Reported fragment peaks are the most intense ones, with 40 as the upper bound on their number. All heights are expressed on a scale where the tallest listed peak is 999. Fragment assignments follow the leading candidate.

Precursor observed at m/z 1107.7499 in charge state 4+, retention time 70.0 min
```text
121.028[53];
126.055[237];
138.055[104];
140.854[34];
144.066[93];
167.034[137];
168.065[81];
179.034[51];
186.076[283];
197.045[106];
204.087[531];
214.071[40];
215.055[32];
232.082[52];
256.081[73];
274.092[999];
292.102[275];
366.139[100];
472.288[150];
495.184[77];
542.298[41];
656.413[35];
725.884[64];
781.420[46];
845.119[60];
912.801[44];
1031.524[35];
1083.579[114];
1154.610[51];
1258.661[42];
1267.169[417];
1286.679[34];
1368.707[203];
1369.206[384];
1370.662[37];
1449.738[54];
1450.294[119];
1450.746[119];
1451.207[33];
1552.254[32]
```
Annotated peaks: nothing assigned
ID: unknown

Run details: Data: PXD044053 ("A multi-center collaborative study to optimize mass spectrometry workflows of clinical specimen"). Sample organism: Homo sapiens. The protease here was trypsin. Tandem mass spectra were obtained by HCD.